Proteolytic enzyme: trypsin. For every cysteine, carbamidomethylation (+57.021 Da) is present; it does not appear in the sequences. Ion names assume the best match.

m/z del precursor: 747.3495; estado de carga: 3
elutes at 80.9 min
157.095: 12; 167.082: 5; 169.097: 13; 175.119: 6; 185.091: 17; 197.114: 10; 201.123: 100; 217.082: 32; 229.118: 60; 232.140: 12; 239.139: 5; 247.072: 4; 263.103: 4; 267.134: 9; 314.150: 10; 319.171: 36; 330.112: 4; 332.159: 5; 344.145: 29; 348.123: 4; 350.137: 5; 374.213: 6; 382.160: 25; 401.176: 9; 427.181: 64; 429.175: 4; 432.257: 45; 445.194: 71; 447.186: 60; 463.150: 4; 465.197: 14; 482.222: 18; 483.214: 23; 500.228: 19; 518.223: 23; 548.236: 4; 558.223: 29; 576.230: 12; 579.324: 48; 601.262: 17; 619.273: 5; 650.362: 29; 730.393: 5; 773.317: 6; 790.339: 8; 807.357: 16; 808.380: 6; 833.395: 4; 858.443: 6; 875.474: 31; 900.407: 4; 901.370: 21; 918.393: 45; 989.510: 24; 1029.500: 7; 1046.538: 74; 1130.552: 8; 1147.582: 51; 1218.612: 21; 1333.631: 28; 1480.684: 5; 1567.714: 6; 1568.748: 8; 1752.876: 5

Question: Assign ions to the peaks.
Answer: 175.12 y1 +R, 232.14 y2 +G, 319.17 y3 +S, 432.26 y4 +L, 579.32 y5 +F, 650.36 y6 +A, 374.21 y7^2+ +P, 875.47 y8 +Q, 989.51 y9 +N, 1046.54 y10 +G, 1147.58 y11 +T, 1218.61 y12 +A, 1333.63 y13 +D, 229.12 b2 +DL, 344.15 b3 +D, 445.19 b4 +T, 576.23 b5 +M, 730.39 y7-17, 858.44 y8-17, 1029.50 y10-17, 1130.55 y11-17, 427.18 b4-18, 558.22 b5-18, 201.12 a2, 548.24 a5, 167.08 int(PS-18), 169.10 int(PA), 185.09 int(PS), 217.08 int(DT), 263.10 int(FD), 314.15 int(PSF-18), 330.11 int(DTM-18), 332.16 int(PSF), 348.12 int(DTM), 350.14 int(SFD), 401.18 int(TGNQ), 447.19 int(PSFD), 518.22 int(PSFDA), 619.27 int(PSFDAT)

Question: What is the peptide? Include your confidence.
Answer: DLDTMPSFDATGNQPAFLSGR [99%]